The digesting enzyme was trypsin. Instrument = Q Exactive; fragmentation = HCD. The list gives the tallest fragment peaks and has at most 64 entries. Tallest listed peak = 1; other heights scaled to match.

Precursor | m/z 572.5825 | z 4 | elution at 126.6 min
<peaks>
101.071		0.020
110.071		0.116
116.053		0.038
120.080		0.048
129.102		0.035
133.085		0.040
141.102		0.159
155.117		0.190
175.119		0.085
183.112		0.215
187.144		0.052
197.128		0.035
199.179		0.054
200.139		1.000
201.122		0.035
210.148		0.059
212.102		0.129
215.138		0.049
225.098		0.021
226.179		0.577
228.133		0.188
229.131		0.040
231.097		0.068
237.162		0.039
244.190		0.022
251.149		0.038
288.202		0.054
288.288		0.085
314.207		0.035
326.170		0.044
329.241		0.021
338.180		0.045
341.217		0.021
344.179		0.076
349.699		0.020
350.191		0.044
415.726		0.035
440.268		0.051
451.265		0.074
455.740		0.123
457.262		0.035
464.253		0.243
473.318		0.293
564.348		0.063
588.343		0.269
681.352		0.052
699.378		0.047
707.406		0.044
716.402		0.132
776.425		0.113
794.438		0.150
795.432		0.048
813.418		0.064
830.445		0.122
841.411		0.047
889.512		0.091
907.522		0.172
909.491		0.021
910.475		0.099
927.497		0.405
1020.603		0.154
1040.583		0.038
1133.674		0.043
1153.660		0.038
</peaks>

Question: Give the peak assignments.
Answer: 200.139 a(2); 927.497 y(8); 473.318 y(4); 588.343 y(5); 464.253 y(8) 2+; 183.112 internal SI-H2O; 228.133 b(2); 716.402 y(6); 212.102 internal PN; 455.740 y(8)-NH3 2+; 830.445 y(7); 110.071 imm. H; 910.475 y(8)-NH3; 175.119 y(1); 344.179 internal ITE; 451.265 internal IIHS; 231.097 internal TE; 813.418 y(7)-NH3; 288.202 y(2); 187.144 internal IT-CO; 215.138 internal IT; 699.378 y(6)-NH3; 338.180 internal IHS; 326.170 internal ITE-H2O; 350.191 y(6)-NH3 2+; 237.162 y(4) 2+; 1153.660 y(10); 251.149 internal IH; 1040.583 y(9); 197.128 internal IT-H2O; 457.262 internal IITE; 314.207 internal SIL; 201.122 internal SI; 415.726 y(7) 2+; 341.217 b(3); 225.098 internal HS; 101.071 imm. Q

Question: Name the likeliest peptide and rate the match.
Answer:
1. NIITEIIHSILLPNQN[+0.9840]GKLR (very high, 99%)

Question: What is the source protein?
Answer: BPI fold-containing family B member 1 (BPIFB1, Q8TDL5, Homo sapiens), residues 424 to 443.

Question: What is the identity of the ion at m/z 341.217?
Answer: The peak at m/z 341.217 is b(3): the first 3 residues (NII), charge 1+.

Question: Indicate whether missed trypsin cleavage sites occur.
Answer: The enzyme failed to cut after K18, giving a count of 1.

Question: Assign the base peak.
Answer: You are looking at a(2) at m/z 200.139, which corresponds to the first 2 residues (NI), charge 1+, minus CO.